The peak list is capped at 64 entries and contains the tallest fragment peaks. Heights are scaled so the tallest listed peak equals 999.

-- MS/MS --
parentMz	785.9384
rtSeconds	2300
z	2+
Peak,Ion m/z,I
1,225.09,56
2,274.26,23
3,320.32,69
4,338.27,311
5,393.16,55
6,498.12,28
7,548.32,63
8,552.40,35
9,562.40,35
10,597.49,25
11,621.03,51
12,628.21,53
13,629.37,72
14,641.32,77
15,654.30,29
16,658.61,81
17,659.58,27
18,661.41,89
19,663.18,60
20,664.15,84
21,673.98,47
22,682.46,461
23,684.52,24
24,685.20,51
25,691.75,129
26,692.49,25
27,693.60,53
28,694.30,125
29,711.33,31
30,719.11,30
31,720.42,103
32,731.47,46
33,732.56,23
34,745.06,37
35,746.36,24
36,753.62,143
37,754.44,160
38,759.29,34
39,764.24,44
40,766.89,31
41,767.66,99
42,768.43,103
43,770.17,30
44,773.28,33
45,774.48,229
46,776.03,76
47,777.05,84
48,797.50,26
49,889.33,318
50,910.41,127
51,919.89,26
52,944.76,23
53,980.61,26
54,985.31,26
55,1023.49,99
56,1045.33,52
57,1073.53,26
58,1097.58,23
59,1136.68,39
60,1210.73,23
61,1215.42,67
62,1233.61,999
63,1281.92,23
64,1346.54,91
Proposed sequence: SHLPIIIDPSHATGL [99%]
PTMs: none | Elemental formula: C71H115N19O21 | Calculated monoisotopic mass: 1569.8515 Da | Error: +6.8 ppm | Bond coverage: 10 of 14 | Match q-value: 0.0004 | Source protein: 3-deoxy-7-phosphoheptulonate synthase (aroF, A0A1F2PIE3) | Protein positions: 261-275 | Species: Acetobacterium wieringae | Precursor neutral mass: 1569.862 Da | Termini: one end was not made by the enzyme | Stretches of unproven order: S1-H2, P9-S10, A12-G14
Matched peaks: 225.09 = b(2), 338.27 = b(3), 498.12 = y(5), 548.32 = b(5), 661.41 = b(6), 673.98 = y(13)^2, 682.46 = y(7), 720.42 = b(14)^2, 774.48 = b(7), 777.05 = parent-18^2, 797.50 = y(8), 889.33 = b(8), 910.41 = y(9), 1023.49 = y(10), 1073.53 = b(10), 1136.68 = y(11), 1210.73 = b(11), 1233.61 = y(12)

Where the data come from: Species listed for the study: Acetobacterium wieringae and Anaerotignum neopropionicum DSM 3847. The sample: strain: Acetobacterium wieringae strain JM + Anaerotignum neopropionicum DSM 3847; material: cell pellet; treatment: carbon monoxide with 20 mM acetate; medium: basal medium with 1 mM formate, 0.1 g/L yeast extract, 20 mM acetate, CO/N2/CO2 (50:30:20) headspace; time: day 15; extract: SDS lysate, in-gel trypsin digest; fraction: gel slice 3. Digestion of the proteins employed trypsin. Instrument used: LTQ Orbitrap. Fragmentation used: CID. Fragment m/z values are accurate only to about 0.5.